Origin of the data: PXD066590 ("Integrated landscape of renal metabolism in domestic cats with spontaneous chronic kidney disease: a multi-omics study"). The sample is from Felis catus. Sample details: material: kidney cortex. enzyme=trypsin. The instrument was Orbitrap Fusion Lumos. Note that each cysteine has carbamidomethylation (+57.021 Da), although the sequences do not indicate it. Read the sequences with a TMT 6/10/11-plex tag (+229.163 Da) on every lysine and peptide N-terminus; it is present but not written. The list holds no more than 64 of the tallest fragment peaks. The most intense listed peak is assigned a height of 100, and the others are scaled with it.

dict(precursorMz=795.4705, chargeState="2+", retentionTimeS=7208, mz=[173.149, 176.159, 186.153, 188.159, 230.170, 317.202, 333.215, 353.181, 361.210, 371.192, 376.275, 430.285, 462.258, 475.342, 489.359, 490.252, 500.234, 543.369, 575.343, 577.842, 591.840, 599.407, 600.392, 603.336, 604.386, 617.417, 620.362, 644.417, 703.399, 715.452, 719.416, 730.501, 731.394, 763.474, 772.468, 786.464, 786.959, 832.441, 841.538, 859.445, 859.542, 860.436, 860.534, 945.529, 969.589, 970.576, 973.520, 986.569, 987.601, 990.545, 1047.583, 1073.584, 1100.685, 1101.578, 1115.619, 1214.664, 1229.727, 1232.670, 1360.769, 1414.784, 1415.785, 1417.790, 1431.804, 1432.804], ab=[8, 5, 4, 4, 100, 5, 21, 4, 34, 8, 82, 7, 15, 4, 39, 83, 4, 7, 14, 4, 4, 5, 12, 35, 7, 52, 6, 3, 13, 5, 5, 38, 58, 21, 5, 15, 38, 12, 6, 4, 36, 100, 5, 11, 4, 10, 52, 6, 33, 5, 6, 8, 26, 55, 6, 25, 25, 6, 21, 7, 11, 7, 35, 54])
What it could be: {"MEIQEIQLK": "toss-up", "MELQEIQLK": "toss-up"}
The I/L forms fit the peaks equally well.
Observed mass: 1588.926 Da
Fragment annotation (top candidate): y(1) at 376.275 | y(2) at 489.359 | y(3) at 617.417 | y(4) at 730.501 | y(5) at 859.542 | y(6) at 987.601 | y(7) at 1100.685 | y(8) at 1229.727 | b(1) at 361.210 | b(2) at 490.252 | b(3) at 603.336 | b(4) at 731.394 | b(5) at 860.436 | b(6) at 973.520 | b(7) at 1101.578 | b(8) at 1214.664 | y(3)-H2O at 599.407 | y(3)-NH3 at 600.392 | y(5)-H2O at 841.538 | y(6)-H2O at 969.589 | y(6)-NH3 at 970.576 | a(1) at 333.215 | a(2) at 462.258 | a(3) at 575.343 | a(4) at 703.399 | a(5) at 832.441 | a(6) at 945.529 | a(7) at 1073.584 | prec-H2O++ at 786.464 | prec-NH3++ at 786.959 | EIQ-H2O internal at 353.181 | EIQ internal at 371.192 | EIQE internal at 500.234 | tag ion at 230.170